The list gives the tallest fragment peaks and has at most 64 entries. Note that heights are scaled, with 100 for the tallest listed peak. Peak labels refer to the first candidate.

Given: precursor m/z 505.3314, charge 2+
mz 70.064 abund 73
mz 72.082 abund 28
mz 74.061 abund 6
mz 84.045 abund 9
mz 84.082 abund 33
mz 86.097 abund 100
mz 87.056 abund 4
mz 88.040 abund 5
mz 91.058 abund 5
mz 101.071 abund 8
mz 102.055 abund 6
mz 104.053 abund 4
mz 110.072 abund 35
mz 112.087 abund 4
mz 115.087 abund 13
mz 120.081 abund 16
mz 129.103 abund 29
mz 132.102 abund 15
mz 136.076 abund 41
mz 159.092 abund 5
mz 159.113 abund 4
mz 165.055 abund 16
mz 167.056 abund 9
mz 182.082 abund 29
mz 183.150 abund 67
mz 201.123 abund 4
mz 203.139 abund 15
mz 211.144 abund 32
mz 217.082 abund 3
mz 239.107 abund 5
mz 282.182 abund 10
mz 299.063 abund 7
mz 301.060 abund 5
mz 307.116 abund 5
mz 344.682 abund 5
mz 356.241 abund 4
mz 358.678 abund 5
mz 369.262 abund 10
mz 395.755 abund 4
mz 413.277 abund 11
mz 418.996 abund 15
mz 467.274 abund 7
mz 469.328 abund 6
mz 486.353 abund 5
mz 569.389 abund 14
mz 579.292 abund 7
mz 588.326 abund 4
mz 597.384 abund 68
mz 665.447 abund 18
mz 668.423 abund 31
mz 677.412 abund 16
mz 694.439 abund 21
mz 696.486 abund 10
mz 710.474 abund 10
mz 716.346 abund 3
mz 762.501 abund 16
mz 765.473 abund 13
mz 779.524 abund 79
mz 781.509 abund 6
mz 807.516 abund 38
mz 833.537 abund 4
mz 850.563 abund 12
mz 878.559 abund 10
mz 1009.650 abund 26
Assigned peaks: 86.097 Imm-L/I; 779.524 a7; 70.064 Imm-P; 597.384 b5; 807.516 b7; 84.082 Imm-K-17; 1009.650 parent; 694.439 b6; 677.412 b6-17; 132.102 y1; 203.139 y2; 569.389 a5; 850.563 a8; 413.277 y4; 282.182 internal PIA; 878.559 b8; 84.045 Imm-Q-17; 101.071 Imm-Q; 469.328 b4; 112.087 Imm-R-17; 356.241 b3; 395.755 b7-17(2+)
Sequence: RAKLQPIAL
Est. probability: 0.99
Theoretical neutral mass: 1008.6444 Da
Mass error: +3.8 ppm
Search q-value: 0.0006
Source protein: Peptidyl-prolyl cis-trans isomerase D (PPID, Q08752)
Taxon: Homo sapiens
Precursor neutral mass: 1008.648 Da
Order taken from the database: R1-K3

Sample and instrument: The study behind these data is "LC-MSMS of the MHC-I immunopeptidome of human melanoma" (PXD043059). Sampled organism(s): Homo sapiens. Experimental condition: extract: MHC class I immunoprecipitated peptides. The peptides were not produced by a protease digestion step. Spectra were acquired on orbitrap.